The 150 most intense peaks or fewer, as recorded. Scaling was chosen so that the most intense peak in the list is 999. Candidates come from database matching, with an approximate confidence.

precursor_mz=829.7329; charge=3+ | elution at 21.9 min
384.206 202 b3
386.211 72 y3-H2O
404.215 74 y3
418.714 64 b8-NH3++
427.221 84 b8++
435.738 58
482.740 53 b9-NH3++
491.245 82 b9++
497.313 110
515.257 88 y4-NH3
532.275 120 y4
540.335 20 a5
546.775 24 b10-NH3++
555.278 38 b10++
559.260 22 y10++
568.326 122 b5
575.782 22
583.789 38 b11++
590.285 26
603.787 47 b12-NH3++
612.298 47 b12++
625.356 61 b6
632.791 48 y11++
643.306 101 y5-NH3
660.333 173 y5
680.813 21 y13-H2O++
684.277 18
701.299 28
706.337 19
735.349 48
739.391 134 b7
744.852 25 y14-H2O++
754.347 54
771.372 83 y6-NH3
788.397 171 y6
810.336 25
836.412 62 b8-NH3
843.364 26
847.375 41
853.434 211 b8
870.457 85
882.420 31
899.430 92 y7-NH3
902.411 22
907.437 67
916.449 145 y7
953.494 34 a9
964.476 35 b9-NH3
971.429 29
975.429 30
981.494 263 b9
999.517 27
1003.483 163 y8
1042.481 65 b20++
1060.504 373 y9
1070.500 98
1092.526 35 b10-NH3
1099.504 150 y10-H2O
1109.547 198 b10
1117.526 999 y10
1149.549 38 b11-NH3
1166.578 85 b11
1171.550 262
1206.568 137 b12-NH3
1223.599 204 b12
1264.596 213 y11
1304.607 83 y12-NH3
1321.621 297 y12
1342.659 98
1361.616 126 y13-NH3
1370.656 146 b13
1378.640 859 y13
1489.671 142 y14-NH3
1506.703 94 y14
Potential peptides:
#1 VFHLAGNNQQGGFGGSQQQQEQK, probability 99%
PTMs: none
Monoisotopic mass: 2486.1687 Da
Cleavages seen: 17 of 22
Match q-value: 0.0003
Neutral mass: 2486.177 Da

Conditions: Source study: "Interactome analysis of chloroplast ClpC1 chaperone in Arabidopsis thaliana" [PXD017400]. The sample was prepared from Arabidopsis thaliana. Recorded for this sample: material: rosette leaf, StrepTactin affinity eluate. Cleavage enzyme: trypsin. The mass spectrometer was Q Exactive.